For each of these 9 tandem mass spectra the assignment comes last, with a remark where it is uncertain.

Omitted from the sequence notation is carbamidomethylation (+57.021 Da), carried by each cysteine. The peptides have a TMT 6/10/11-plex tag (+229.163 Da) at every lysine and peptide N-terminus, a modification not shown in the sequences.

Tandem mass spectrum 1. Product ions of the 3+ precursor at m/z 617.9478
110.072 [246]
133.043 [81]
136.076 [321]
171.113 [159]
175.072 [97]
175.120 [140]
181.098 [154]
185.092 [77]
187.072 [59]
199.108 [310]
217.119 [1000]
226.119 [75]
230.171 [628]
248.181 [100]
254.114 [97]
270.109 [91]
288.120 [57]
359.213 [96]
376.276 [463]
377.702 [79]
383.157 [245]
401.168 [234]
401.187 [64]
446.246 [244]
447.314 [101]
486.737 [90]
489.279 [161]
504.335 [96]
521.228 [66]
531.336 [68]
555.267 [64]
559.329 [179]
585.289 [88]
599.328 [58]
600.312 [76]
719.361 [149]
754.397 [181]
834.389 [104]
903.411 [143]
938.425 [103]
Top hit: ESLCDS[Phospho]PHQNLSR
Assignment confidence: near certain
Fragment annotation:
110.072 [246] imm(H)
133.043 [81] imm(C(cam))
136.076 [321] unknown
171.113 [159] unknown
175.072 [97] unknown
175.120 [140] y1
181.098 [154] unknown
185.092 [77] unknown
187.072 [59] unknown
199.108 [310] unknown
217.119 [1000] unknown
226.119 [75] unknown
230.171 [628] intact tag
248.181 [100] unknown
254.114 [97] unknown
270.109 [91] unknown
288.120 [57] unknown
359.213 [96] b1
376.276 [463] unknown
377.702 [79] y6(2+)
383.157 [245] unknown
401.168 [234] unknown
401.187 [64] unknown
446.246 [244] b2
447.314 [101] unknown
486.737 [90] unknown
489.279 [161] y4
504.335 [96] unknown
521.228 [66] unknown
531.336 [68] a3
555.267 [64] unknown
559.329 [179] b3
585.289 [88] precursor-H3PO4(3+)
599.328 [58] y5-H2O
600.312 [76] y5-NH3
719.361 [149] b4
754.397 [181] y6
834.389 [104] b5
903.411 [143] b6-H3PO4
938.425 [103] unknown

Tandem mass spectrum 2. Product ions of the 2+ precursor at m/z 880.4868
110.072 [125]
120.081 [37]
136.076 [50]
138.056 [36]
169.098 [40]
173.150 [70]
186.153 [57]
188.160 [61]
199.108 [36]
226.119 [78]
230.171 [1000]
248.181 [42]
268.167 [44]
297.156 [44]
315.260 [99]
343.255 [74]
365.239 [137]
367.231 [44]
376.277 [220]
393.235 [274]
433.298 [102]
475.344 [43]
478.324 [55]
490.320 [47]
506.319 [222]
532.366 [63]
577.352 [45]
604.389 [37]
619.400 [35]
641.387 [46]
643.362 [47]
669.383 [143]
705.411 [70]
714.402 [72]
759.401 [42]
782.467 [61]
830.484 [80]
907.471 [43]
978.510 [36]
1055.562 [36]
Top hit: none found

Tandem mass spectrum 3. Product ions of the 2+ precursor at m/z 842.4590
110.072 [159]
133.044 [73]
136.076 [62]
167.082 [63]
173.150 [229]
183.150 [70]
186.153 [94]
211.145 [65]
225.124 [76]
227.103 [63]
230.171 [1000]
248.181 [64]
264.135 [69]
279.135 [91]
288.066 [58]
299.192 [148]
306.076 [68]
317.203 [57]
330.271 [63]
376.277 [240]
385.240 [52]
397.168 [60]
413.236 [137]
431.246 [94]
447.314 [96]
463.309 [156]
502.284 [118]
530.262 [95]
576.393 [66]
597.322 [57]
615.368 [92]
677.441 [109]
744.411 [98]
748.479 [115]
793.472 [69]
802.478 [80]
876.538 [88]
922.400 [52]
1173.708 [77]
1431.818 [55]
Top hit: S[Phospho]NPSIQATLSK
Assignment confidence: likely
Other candidates: SNPS[Phospho]IQATLSK, long shot
The peaks do not settle the modification site.
Fragment annotation for the leading candidate:
110.072 [159] unknown
133.044 [73] unknown
136.076 [62] unknown
167.082 [63] unknown
173.150 [229] unknown
183.150 [70] unknown
186.153 [94] unknown
211.145 [65] unknown
225.124 [76] unknown
227.103 [63] unknown
230.171 [1000] intact tag
248.181 [64] unknown
264.135 [69] unknown
279.135 [91] unknown
288.066 [58] unknown
299.192 [148] unknown
306.076 [68] unknown
317.203 [57] unknown
330.271 [63] unknown
376.277 [240] y1
385.240 [52] unknown
397.168 [60] b1
413.236 [137] b2-H3PO4
431.246 [94] unknown
447.314 [96] unknown
463.309 [156] y2
502.284 [118] unknown
530.262 [95] unknown
576.393 [66] y3
597.322 [57] b4-H3PO4
615.368 [92] unknown
677.441 [109] y4
744.411 [98] unknown
748.479 [115] y5
793.472 [69] precursor-H3PO4(2+)
802.478 [80] unknown
876.538 [88] y6
922.400 [52] unknown
1173.708 [77] y9
1431.818 [55] unknown

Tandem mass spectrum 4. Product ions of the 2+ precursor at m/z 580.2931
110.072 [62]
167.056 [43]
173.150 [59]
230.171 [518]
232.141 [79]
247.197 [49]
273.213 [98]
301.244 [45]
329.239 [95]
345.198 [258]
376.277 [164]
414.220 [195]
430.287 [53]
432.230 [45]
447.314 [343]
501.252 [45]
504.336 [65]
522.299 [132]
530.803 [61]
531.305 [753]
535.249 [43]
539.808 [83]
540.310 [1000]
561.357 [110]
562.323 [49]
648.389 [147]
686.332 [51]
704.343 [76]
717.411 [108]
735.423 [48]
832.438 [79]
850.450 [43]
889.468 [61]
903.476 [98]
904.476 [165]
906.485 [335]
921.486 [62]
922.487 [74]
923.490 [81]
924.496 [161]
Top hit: DS[Phospho]SGGAK
Assignment confidence: very likely
Other candidates: DSS[Phospho]GGAK, long shot
The peaks do not settle the modification site.
Fragment annotation for the leading candidate:
110.072 [62] unknown
167.056 [43] unknown
173.150 [59] unknown
230.171 [518] intact tag
232.141 [79] unknown
247.197 [49] unknown
273.213 [98] unknown
301.244 [45] unknown
329.239 [95] unknown
345.198 [258] b1
376.277 [164] y1
414.220 [195] b2-H3PO4
430.287 [53] y2-NH3
432.230 [45] unknown
447.314 [343] y2
501.252 [45] b3-H3PO4
504.336 [65] y3
522.299 [132] unknown
530.803 [61] unknown
531.305 [753] precursor-H3PO4(2+)
535.249 [43] unknown
539.808 [83] unknown
540.310 [1000] unknown
561.357 [110] y4
562.323 [49] unknown
648.389 [147] y5
686.332 [51] b6-H3PO4
704.343 [76] unknown
717.411 [108] y6-H3PO4
735.423 [48] unknown
832.438 [79] unknown
850.450 [43] unknown
889.468 [61] unknown
903.476 [98] unknown
904.476 [165] unknown
906.485 [335] unknown
921.486 [62] unknown
922.487 [74] unknown
923.490 [81] unknown
924.496 [161] unknown

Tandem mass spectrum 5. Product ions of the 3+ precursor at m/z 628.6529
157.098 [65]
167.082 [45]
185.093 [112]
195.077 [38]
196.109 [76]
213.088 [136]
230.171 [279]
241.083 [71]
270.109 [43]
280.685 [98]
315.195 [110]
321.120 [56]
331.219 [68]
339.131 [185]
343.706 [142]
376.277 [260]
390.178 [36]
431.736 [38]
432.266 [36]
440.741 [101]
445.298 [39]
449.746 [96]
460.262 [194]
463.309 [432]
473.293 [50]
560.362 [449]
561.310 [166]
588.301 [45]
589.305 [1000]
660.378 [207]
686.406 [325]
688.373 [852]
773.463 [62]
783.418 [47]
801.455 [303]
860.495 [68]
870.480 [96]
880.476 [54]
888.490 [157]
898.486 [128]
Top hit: TEEVLSPDGS[Phospho]PSK
Assignment confidence: near certain
Fragment annotation:
157.098 [65] int SP-CO
167.082 [45] int SP-H2O
185.093 [112] int SP
195.077 [38] unknown
196.109 [76] unknown
213.088 [136] int PD
230.171 [279] intact tag
241.083 [71] unknown
270.109 [43] int PDG
280.685 [98] y3(2+)
315.195 [110] y4-H3PO4(2+)
321.120 [56] unknown
331.219 [68] b1
339.131 [185] unknown
343.706 [142] y5-H3PO4(2+)
376.277 [260] y1
390.178 [36] unknown
431.736 [38] unknown
432.266 [36] a2
440.741 [101] unknown
445.298 [39] y2-H2O
449.746 [96] y7-H3PO4(2+)
460.262 [194] b2
463.309 [432] y2
473.293 [50] unknown
560.362 [449] y3
561.310 [166] a3
588.301 [45] unknown
589.305 [1000] b3
660.378 [207] a4
686.406 [325] y5-H3PO4
688.373 [852] b4
773.463 [62] a5
783.418 [47] unknown
801.455 [303] b5
860.495 [68] a6
870.480 [96] b6-H2O
880.476 [54] unknown
888.490 [157] b6
898.486 [128] y7-H3PO4

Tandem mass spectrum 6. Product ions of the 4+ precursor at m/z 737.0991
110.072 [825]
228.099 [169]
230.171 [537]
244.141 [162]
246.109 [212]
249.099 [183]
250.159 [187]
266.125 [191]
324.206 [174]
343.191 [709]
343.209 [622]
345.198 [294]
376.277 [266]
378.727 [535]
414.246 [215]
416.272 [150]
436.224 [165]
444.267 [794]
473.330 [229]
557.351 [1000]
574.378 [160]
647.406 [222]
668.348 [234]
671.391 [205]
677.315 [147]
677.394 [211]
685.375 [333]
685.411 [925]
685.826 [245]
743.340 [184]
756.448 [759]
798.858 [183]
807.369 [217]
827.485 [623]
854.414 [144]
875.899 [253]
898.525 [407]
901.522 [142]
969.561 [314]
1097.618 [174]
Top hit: DVLQAAAAQHQDQNQEAN[Deamidated]GEVRS[Phospho]R
Assignment confidence: very likely
Fragment annotation:
110.072 [825] imm(H)
228.099 [169] unknown
230.171 [537] intact tag
244.141 [162] y2-H3PO4
246.109 [212] unknown
249.099 [183] unknown
250.159 [187] y4-H3PO4(2+)
266.125 [191] int QH
324.206 [174] unknown
343.191 [709] y6-H3PO4(2+)
343.209 [622] unknown
345.198 [294] b1
376.277 [266] unknown
378.727 [535] unknown
414.246 [215] unknown
416.272 [150] a2
436.224 [165] y8-H3PO4(2+)
444.267 [794] b2
473.330 [229] unknown
557.351 [1000] b3
574.378 [160] unknown
647.406 [222] unknown
668.348 [234] unknown
671.391 [205] unknown
677.315 [147] unknown
677.394 [211] unknown
685.375 [333] y6-H3PO4
685.411 [925] b4
685.826 [245] y12-H3PO4(2+)
743.340 [184] y13-H3PO4(2+)
756.448 [759] b5
798.858 [183] unknown
807.369 [217] y14-H3PO4(2+)
827.485 [623] b6
854.414 [144] unknown
875.899 [253] y15-H3PO4(2+)
898.525 [407] b7
901.522 [142] unknown
969.561 [314] b8
1097.618 [174] b9

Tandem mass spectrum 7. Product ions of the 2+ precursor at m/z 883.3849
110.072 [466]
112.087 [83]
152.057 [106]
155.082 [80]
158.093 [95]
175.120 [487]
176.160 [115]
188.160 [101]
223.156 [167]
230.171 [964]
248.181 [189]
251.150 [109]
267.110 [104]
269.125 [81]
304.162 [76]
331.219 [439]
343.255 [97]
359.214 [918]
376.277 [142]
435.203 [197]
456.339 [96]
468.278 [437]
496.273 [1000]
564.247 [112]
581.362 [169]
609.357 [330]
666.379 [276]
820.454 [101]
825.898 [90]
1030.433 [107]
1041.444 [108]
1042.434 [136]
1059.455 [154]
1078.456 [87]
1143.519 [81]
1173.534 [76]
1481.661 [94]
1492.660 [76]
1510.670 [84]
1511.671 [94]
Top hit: EHLGPGSS[Phospho]QEMER
Assignment confidence: toss-up
Other candidates: EHLGPGS[Phospho]SQEMER, toss-up
The peaks do not settle the modification site.
Fragment annotation for the leading candidate:
110.072 [466] imm(H)
112.087 [83] imm(R-NH3)
152.057 [106] unknown
155.082 [80] int GP
158.093 [95] y1-NH3
175.120 [487] y1
176.160 [115] unknown
188.160 [101] unknown
223.156 [167] int HL-CO
230.171 [964] intact tag
248.181 [189] unknown
251.150 [109] int HL
267.110 [104] unknown
269.125 [81] unknown
304.162 [76] y2
331.219 [439] a1
343.255 [97] unknown
359.214 [918] b1
376.277 [142] unknown
435.203 [197] y3
456.339 [96] unknown
468.278 [437] a2
496.273 [1000] b2
564.247 [112] y4
581.362 [169] a3
609.357 [330] b3
666.379 [276] b4
820.454 [101] b6
825.898 [90] unknown
1030.433 [107] unknown
1041.444 [108] unknown
1042.434 [136] unknown
1059.455 [154] y10-H3PO4
1078.456 [87] unknown
1143.519 [81] unknown
1173.534 [76] unknown
1481.661 [94] unknown
1492.660 [76] unknown
1510.670 [84] unknown
1511.671 [94] unknown

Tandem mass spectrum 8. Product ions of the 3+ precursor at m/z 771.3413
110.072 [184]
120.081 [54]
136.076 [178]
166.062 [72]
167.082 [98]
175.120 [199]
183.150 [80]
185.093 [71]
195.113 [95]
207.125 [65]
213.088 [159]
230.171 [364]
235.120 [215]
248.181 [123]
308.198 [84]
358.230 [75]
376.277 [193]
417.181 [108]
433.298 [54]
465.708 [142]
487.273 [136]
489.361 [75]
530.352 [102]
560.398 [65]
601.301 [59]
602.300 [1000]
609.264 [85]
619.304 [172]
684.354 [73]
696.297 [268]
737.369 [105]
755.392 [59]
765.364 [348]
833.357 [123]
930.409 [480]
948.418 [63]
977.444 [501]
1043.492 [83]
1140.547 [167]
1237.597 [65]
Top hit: GAEDYPDPPLPHSYSS[Phospho]DR
Assignment confidence: toss-up
Other candidates: GAEDYPDPPLPHSYS[Phospho]SDR, toss-up; GAEDYPDPPLPHS[Phospho]YSSDR, long shot
The peaks do not settle the modification site.
Fragment annotation for the leading candidate:
110.072 [184] imm(H)
120.081 [54] unknown
136.076 [178] imm(Y)
166.062 [72] unknown
167.082 [98] unknown
175.120 [199] y1
183.150 [80] unknown
185.093 [71] int PD-CO
195.113 [95] int PP
207.125 [65] int PH-CO
213.088 [159] int PD
230.171 [364] intact tag
235.120 [215] int PH
248.181 [123] unknown
308.198 [84] int PPL
358.230 [75] b2
376.277 [193] unknown
417.181 [108] y7-H3PO4(2+)
433.298 [54] unknown
465.708 [142] y8-H3PO4(2+)
487.273 [136] b3
489.361 [75] unknown
530.352 [102] unknown
560.398 [65] unknown
601.301 [59] unknown
602.300 [1000] b4
609.264 [85] y5-H3PO4
619.304 [172] y11-H3PO4(2+)
684.354 [73] unknown
696.297 [268] y6-H3PO4
737.369 [105] a5
755.392 [59] unknown
765.364 [348] b5
833.357 [123] y7-H3PO4
930.409 [480] y8-H3PO4
948.418 [63] unknown
977.444 [501] b7
1043.492 [83] y9-H3PO4
1140.547 [167] y10-H3PO4
1237.597 [65] y11-H3PO4

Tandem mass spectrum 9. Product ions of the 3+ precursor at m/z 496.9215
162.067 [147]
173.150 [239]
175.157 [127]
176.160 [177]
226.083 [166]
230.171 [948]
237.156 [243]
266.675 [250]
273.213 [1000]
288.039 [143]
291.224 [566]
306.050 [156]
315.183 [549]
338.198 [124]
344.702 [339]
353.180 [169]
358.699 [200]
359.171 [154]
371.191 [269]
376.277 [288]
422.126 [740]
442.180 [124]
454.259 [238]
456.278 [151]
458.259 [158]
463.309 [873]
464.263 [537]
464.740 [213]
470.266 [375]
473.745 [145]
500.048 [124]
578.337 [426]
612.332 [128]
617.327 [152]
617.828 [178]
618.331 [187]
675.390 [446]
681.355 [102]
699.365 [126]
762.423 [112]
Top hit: SRSS[Phospho]SPDSK
Assignment confidence: likely
Other candidates: SRS[Phospho]SSPDSK, long shot
The peaks do not settle the modification site.
Fragment annotation for the leading candidate:
162.067 [147] unknown
173.150 [239] unknown
175.157 [127] unknown
176.160 [177] unknown
226.083 [166] unknown
230.171 [948] intact tag
237.156 [243] b2(2+)
266.675 [250] unknown
273.213 [1000] unknown
288.039 [143] unknown
291.224 [566] unknown
306.050 [156] unknown
315.183 [549] b4-H3PO4(2+)
338.198 [124] y4(2+)
344.702 [339] unknown
353.180 [169] unknown
358.699 [200] b5-H3PO4(2+)
359.171 [154] unknown
371.191 [269] unknown
376.277 [288] y1
422.126 [740] unknown
442.180 [124] unknown
454.259 [238] unknown
456.278 [151] b2-NH3
458.259 [158] unknown
463.309 [873] y2
464.263 [537] precursor-H3PO4(3+)
464.740 [213] b7-H3PO4(2+)
470.266 [375] unknown
473.745 [145] unknown
500.048 [124] unknown
578.337 [426] y3
612.332 [128] unknown
617.327 [152] unknown
617.828 [178] unknown
618.331 [187] unknown
675.390 [446] y4
681.355 [102] unknown
699.365 [126] unknown
762.423 [112] y5

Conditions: The sample is from Mus musculus.